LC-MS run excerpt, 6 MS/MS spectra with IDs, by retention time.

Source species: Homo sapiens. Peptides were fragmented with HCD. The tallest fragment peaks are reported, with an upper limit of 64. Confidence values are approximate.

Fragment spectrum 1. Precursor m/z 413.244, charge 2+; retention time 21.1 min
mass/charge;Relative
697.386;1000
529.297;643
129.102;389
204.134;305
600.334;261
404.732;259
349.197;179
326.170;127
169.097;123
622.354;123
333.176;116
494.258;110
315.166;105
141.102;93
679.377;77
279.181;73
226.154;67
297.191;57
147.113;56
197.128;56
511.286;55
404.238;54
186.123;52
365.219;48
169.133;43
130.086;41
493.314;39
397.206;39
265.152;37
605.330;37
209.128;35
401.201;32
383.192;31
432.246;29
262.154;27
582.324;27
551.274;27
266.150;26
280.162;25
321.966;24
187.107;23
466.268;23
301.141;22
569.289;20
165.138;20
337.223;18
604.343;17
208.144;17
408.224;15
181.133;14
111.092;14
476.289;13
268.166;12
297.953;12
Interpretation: KPAPVEGK
Match confidence: 0.99
Calculated mass: 824.4756 Da; Observed mass: 824.473 Da; Stretches of unproven order: none
Ion assignments: y1-H2O at 129.102, y1-NH3 at 130.086, int(PA-CO) at 141.102, y1 at 147.113, int(PA) at 169.097, int(PV-CO) at 169.133, y2-H2O at 186.123, y2-NH3 at 187.107, int(PV) at 197.128, y2 at 204.134, b2-H2O at 208.144, b2-NH3 at 209.128, b2 at 226.154, y5(2+) at 265.152, int(PAP) at 266.150, int(APV) at 268.166, b3-H2O at 279.181, b3-NH3 at 280.162, b3 at 297.191, y3-H2O at 315.166, int(PVE) at 326.170, y3 at 333.176, y7(2+) at 349.197, int(PAPV) at 365.219, int(PVEG) at 383.192, int(APVE) at 397.206, parent-H2O(2+) at 404.238, parent-NH3(2+) at 404.732, y4 at 432.246, b5-NH3 at 476.289, b5 at 493.314, int(PAPVE) at 494.258, y5-H2O at 511.286, y5 at 529.297, y6-H2O at 582.324, y6 at 600.334, b6-H2O at 604.343, b6-NH3 at 605.330, b6 at 622.354, b7 at 679.377, y7 at 697.386

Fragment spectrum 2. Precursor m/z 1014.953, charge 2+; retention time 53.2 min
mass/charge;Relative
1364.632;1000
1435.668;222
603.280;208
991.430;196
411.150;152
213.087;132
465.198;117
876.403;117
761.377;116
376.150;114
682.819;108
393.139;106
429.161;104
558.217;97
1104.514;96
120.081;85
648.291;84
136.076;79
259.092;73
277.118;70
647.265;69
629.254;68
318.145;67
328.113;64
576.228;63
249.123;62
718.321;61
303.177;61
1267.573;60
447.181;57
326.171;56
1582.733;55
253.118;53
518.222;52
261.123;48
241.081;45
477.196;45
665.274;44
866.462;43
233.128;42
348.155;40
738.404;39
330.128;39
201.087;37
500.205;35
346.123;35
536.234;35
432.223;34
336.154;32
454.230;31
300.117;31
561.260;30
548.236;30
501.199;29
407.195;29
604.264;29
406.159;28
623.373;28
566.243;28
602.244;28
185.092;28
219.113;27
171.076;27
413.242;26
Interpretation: EESTFAPYIDDLSEEQR
Match confidence: 0.99
Calculated mass: 2027.8960 Da; Observed mass: 2027.891 Da; Stretches of unproven order: Q16-R17
Ion assignments: F immonium at 120.081, Y immonium at 136.076, int(FA) at 219.113, int(PY-CO) at 233.128, b2-H2O at 241.081, int(TF) at 249.123, b2 at 259.092, int(PY) at 261.123, y2 at 303.177, int(STF-H2O) at 318.145, b3-H2O at 328.113, int(STF) at 336.154, b3 at 346.123, int(STFA) at 407.195, b4-H2O at 429.161, y3 at 432.223, int(ESTF) at 465.198, y4 at 561.260, b5-H2O at 576.228, int(PYIDD) at 604.264, b6-H2O at 647.265, y5 at 648.291, b6 at 665.274, y11(2+) at 682.819, y6 at 761.377, y7 at 876.403, y8 at 991.430, y9 at 1104.514, y10 at 1267.573, y11 at 1364.632, y12 at 1435.668, y13 at 1582.733

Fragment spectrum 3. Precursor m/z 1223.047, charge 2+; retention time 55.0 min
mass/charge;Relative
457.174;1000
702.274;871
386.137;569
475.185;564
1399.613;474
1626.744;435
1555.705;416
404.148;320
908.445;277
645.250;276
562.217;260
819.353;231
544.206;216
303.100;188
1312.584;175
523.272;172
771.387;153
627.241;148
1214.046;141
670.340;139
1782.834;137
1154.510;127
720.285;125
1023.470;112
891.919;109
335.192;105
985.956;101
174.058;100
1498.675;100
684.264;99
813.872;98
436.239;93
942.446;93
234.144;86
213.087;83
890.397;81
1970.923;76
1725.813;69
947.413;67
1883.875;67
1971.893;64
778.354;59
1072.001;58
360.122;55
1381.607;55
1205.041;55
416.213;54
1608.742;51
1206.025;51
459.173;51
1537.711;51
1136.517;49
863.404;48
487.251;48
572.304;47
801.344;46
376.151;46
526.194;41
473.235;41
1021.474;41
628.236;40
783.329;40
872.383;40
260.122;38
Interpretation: [Acetyl]-METASTGVAGVSSAMDHTFSTTSK
Match confidence: 0.99
Calculated mass: 2444.0836 Da; Observed mass: 2444.079 Da; Stretches of unproven order: S13-A14, S23-K24
Ion assignments: b1 at 174.058, y2 at 234.144, int(TAS) at 260.122, b2 at 303.100, y3 at 335.192, a3 at 376.151, b3-H2O at 386.137, b3 at 404.148, y4 at 436.239, b4-H2O at 457.174, b4 at 475.185, y5 at 523.272, b5-H2O at 544.206, b5 at 562.217, b6-H2O at 645.250, y6 at 670.340, b7-H2O at 702.274, b7 at 720.285, y7 at 771.387, y15(2+) at 778.354, b8-H2O at 801.344, y16(2+) at 813.872, b8 at 819.353, y17(2+) at 863.404, b9-H2O at 872.383, b9 at 890.397, y18(2+) at 891.919, y8 at 908.445, y19(2+) at 942.446, b10 at 947.413, y20(2+) at 985.956, y21(2+) at 1021.474, y9 at 1023.470, y22(2+) at 1072.001, y23(2+) at 1136.517, y10 at 1154.510, parent-H2O(2+) at 1214.046, y12 at 1312.584, y13-H2O at 1381.607, y13 at 1399.613, y14 at 1498.675, y15 at 1555.705, y16-H2O at 1608.742, y16 at 1626.744, y17 at 1725.813, y18 at 1782.834, y19 at 1883.875, y20 at 1970.923

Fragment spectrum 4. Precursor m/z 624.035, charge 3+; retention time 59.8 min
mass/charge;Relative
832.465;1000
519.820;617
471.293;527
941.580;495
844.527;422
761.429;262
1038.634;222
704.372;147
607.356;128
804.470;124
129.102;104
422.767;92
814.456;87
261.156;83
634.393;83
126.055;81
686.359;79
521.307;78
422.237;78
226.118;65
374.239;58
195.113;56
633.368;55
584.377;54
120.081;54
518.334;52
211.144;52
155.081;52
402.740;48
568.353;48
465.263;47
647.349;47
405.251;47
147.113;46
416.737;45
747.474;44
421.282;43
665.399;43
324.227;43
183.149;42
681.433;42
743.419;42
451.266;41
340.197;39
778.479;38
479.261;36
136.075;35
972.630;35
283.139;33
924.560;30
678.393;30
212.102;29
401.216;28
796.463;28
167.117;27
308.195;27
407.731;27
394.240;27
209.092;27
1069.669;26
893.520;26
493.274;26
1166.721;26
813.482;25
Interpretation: KGPGPLGPGAPPPLLFLNK
Match confidence: 0.99
Calculated mass: 1869.0876 Da; Observed mass: 1869.083 Da; Stretches of unproven order: K1-G4, P5-G7, P8-G9
Ion assignments: F immonium at 120.081, y1-H2O at 129.102, y1 at 147.113, int(GP) at 155.081, int(PP-CO) at 167.117, int(PL-CO) at 183.149, int(PP) at 195.113, int(PL) at 211.144, int(GPG) at 212.102, int(PGA) at 226.118, y2 at 261.156, int(GPGA) at 283.139, int(PPL) at 308.195, int(PLL) at 324.227, b4 at 340.197, y3 at 374.239, int(PPPL) at 405.251, b10-H2O(2+) at 407.731, b10(2+) at 416.737, int(PPLL) at 421.282, int(PGPLG) at 422.237, y7(2+) at 422.767, b11(2+) at 465.263, y8(2+) at 471.293, int(PLGPGA) at 493.274, int(PPPLL) at 518.334, y9(2+) at 519.820, y4 at 521.307, int(PLLFL) at 584.377, b7 at 607.356, y5 at 634.393, int(PPPLLF) at 665.399, int(PPLLFL) at 681.433, b9-H2O at 743.419, y6 at 747.474, b9 at 761.429, b17-H2O(2+) at 796.463, a10 at 804.470, b10-H2O at 814.456, b10 at 832.465, y7 at 844.527, y8-NH3 at 924.560, y8 at 941.580, y9 at 1038.634

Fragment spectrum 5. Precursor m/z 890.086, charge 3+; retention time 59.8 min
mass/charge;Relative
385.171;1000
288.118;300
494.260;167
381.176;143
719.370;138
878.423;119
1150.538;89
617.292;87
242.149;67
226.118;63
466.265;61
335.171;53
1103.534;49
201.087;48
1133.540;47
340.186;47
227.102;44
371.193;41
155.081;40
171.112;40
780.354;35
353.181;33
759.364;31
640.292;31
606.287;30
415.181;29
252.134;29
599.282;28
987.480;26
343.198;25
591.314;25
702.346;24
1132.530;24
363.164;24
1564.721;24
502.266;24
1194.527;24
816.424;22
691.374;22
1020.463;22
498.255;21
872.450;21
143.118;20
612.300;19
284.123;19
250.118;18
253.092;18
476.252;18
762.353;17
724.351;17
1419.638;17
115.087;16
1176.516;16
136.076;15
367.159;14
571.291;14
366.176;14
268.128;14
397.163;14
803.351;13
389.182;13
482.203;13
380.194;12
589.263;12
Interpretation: GLAEPGSFLDYPSTEPQPGPELPPGD as its M+1 isotope
Match confidence: 0.90
Calculated mass: 2666.2388 Da; Observed mass: 2667.236 Da (M+1 peak); Stretches of unproven order: G1-L2, P5-S7, P12-E15, P16-Q17, P18-G19, P20-E21, P24-D26
Ion assignments: Y immonium at 136.076, a2 at 143.118, int(PG) at 155.081, b2 at 171.112, int(AE) at 201.087, int(PQ) at 226.118, int(EP) at 227.102, b3 at 242.149, int(PGP) at 252.134, int(EPG) at 284.123, y3 at 288.118, int(PEL) at 340.186, a4 at 343.198, b4-H2O at 353.181, y4-H2O at 367.159, b4 at 371.193, int(PQPG) at 380.194, int(PGPE) at 381.176, y4 at 385.171, int(PGSF) at 389.182, int(PSTE) at 415.181, int(PGPEL) at 494.260, y5 at 498.255, int(PGSFL) at 502.266, int(PGPELP) at 591.314, int(PQPGPE) at 606.287, b7 at 612.300, int(PGSFLD) at 617.292, int(PSTEPQ) at 640.292, y7 at 724.351, b8 at 759.364, b9 at 872.450, y9 at 878.423, b10 at 987.480, y11 at 1103.534, b11-H2O at 1132.530, b11-H2O isotope at 1133.540, b11 at 1150.538, b15 at 1564.721

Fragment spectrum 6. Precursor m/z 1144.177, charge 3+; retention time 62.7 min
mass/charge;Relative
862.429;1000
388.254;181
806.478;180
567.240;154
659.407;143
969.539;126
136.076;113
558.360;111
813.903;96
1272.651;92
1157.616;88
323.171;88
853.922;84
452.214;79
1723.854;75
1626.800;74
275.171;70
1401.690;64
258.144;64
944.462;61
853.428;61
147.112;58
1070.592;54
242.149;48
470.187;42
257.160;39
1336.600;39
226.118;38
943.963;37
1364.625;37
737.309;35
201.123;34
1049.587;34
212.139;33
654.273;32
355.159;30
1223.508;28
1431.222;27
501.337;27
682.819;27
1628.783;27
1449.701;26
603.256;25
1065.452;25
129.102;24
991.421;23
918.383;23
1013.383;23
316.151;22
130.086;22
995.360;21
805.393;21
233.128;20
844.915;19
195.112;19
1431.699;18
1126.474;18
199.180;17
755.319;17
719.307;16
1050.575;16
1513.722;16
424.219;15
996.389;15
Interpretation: GEGSC[Carbamidomethyl]YTSLISDIC[Carbamidomethyl]YPPQEDSTYFTGILQK as its M+1 isotope
Match confidence: 0.90
Calculated mass: 3428.5428 Da; Observed mass: 3429.509 Da (M+1 peak); Stretches of unproven order: G1-C14, P17-Q18
Ion assignments: y1-H2O at 129.102, y1-NH3 at 130.086, Y immonium at 136.076, y1 at 147.112, int(PP) at 195.112, int(SL) at 201.123, int(PQ) at 226.118, int(LQ) at 242.149, y2-H2O at 257.160, y2-NH3 at 258.144, y2 at 275.171, int(ISD) at 316.151, int(PPQ) at 323.171, int(PQE) at 355.159, y3 at 388.254, int(PPQE) at 452.214, int(PQED) at 470.187, y4 at 501.337, y5 at 558.360, int(PPQED) at 567.240, int(PPQEDS) at 654.273, y6 at 659.407, y14-NH3(2+) at 805.393, y7 at 806.478, y14(2+) at 813.903, y15-H2O(2+) at 853.428, y15-NH3(2+) at 853.922, y15(2+) at 862.429, y16(2+) at 943.963, y16(2+) isotope at 944.462, y8 at 969.539, y9 at 1070.592, y10 at 1157.616, y11 at 1272.651, y12 at 1401.690, y14 at 1626.800, y15 at 1723.854